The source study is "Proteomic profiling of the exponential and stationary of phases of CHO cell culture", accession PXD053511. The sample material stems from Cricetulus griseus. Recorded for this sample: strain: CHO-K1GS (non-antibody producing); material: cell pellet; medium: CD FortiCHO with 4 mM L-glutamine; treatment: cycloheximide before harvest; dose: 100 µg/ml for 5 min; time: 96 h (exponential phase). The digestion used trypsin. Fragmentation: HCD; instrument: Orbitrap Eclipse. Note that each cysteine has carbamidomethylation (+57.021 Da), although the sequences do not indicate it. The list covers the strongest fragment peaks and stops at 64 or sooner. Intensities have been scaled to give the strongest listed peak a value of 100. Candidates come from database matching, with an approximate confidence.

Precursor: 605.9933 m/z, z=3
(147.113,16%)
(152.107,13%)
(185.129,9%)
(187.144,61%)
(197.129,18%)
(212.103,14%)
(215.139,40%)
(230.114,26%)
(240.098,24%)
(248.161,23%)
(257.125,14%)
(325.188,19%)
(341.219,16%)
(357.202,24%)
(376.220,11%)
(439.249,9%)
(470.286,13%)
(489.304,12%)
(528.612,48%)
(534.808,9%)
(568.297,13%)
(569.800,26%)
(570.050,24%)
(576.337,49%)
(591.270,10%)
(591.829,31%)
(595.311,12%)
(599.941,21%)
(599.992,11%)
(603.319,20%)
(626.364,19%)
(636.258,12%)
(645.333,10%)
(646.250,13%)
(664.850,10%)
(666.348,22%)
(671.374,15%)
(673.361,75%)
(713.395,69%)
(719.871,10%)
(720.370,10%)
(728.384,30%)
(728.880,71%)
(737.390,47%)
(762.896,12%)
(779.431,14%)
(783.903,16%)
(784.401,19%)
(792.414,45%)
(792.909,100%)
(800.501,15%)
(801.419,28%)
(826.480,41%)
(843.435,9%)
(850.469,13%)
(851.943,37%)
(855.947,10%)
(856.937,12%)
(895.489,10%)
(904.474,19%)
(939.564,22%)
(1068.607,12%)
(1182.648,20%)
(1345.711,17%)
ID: LTQQYNELLHSLQTK, probability 99%
PTMs: none | Calculated mass: 1814.9527 Da | Precursor error: +3.0 ppm | Share of listed intensity explained: 68% | Backbone bonds with an ion: 14 of 14 | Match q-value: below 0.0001 | Source protein: Clusterin (Clu, G3HNJ3) | Protein's organism: Cricetulus griseus | Order taken from the database: none
Assigned peaks: 147.113: y1, 187.144: a2, 197.129: b2-18, 212.103: internal TQ-18, 215.139: b2, 230.114: internal TQ, 248.161: y2, 257.125: internal QQ, 325.188: b3-18, 357.202: y6^2, 376.220: y3, 470.286: y8^2, 489.304: y4, 534.808: y9^2, 568.297: y14^3, 576.337: y5, 591.829: y10^2, 599.992: precursor-18^3, 664.850: y11-17^2, 673.361: y11^2, 713.395: y6, 728.384: y12-18^2, 728.880: y12-17^2, 737.390: y12^2, 792.414: y13-18^2, 792.909: y13-17^2, 801.419: y13^2, 826.480: y7, 843.435: y14-17^2, 851.943: y14^2, 939.564: y8, 1068.607: y9, 1182.648: y10, 1345.711: y11